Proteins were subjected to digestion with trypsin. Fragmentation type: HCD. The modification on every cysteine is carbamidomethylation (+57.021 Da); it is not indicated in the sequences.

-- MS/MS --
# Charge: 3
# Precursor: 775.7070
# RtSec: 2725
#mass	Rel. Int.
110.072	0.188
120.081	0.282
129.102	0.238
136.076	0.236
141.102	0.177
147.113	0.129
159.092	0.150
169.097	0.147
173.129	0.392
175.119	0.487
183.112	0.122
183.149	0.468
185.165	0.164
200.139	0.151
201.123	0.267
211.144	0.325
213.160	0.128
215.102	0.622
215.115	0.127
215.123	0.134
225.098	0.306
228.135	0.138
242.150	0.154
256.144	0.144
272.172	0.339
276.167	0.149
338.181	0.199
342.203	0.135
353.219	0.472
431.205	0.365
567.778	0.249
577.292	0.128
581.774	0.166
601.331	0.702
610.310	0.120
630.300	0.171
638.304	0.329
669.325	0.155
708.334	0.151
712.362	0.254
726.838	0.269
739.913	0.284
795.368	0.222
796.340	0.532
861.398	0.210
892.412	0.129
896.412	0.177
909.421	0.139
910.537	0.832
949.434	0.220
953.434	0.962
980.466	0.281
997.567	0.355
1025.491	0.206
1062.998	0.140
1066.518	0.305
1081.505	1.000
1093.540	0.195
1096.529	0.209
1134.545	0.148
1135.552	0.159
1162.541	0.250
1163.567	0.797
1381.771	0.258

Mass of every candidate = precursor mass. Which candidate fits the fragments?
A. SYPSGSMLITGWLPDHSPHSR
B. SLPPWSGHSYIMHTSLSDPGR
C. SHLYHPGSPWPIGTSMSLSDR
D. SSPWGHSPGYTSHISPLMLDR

The answer is C, SHLYHPGSPWPIGTSMSLSDR. Matched b and y fragment ions: 1 for A, 4 for B, 14 for C and 2 for D.

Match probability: 99%
What each peak is:
immonium H: 110.072
immonium Y: 136.076
immonium W: 159.092
y1: 175.119
b2: 225.098
b3: 338.181
b8-H2O^2: 431.205
y5: 577.292
b10^2: 581.774
a5: 610.310
b11^2: 630.300
b5: 638.304
y6: 708.334
y7: 795.368
b8-H2O: 861.398
y8: 896.412
b17-H2O^2: 909.421
y9: 953.434
y10: 1066.518
a10: 1134.545
a10 13C: 1135.552
b10: 1162.541
y11: 1163.567